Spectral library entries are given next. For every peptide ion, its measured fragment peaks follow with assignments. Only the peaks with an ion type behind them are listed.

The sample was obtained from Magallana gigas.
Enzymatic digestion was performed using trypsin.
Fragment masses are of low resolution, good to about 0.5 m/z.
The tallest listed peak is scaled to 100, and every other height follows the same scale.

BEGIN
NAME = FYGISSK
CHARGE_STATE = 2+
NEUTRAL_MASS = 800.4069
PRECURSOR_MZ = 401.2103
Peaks
655.34  3 <b6>
654.36  6 <y6>
492.28  20 <y5 13C>
491.30  100 <y5>
481.24  1 <b4>
392.35  5 <p-H2O(2+)>
368.22  2 <b3>
321.27  3 <y3>
311.19  27 <b2>
283.20  42 <a2>
136.11  2 <Imm-Y>
END
Confidence: 0.99

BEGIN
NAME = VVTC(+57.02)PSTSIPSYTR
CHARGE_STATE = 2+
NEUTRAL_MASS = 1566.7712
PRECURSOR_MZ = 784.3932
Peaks
1109.49  45 <y10 13C>
1108.53  91 <y10>
1011.45  7 <y9>
946.40  7 <b9 13C>
945.40  28 <b9>
928.39  8 <b9-H2O 13C>
927.41  20 <b9-H2O>
925.52  6 <y8 13C>
924.48  21 <y8>
832.35  4 <b8>
824.45  4 <y7 13C>
823.42  17 <y7>
775.18  41 <p-H2O(2+)>
745.30  8 <b7>
736.28  9 <y6>
734.86  5 <y13(2+)>
727.28  10 <b7-H2O>
685.49  41 <y12(2+)>
644.28  4 <b6>
626.29  8 <b6-H2O>
624.30  25 <y5 13C>
623.29  100 <y5>
554.89  12 <y10(2+)>
460.34  7 <b4>
442.26  7 <b4-H2O>
END
Confidence: 0.99

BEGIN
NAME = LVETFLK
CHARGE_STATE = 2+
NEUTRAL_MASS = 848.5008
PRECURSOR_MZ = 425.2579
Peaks
737.48  2 <y6 13C>
736.43  6 <y6>
638.31  13 <y5 13C>
637.35  100 <y5>
620.33  4 <y5-NH3>
619.38  3 <y5-H2O>
508.36  6 <y4>
416.35  40 <p-H2O(2+)>
407.14  3 <y3>
213.16  22 <b2>
185.15  22 <a2>
END
Confidence: 0.98

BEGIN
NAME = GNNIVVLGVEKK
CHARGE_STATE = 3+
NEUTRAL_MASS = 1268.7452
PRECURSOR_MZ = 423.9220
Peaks
561.40  4 <y5 13C>
560.35  13 <y5>
550.02  100 <y10(2+)>
492.99  29 <y9(2+)>
436.50  69 <y8(2+)>
400.30  2 <b4 13C>
399.30  8 <b4>
387.01  14 <y7(2+)>
382.26  6 <b4-NH3>
337.40  5 <y6(2+)>
286.24  8 <b3>
172.16  6 <b2>
END
Confidence: 0.99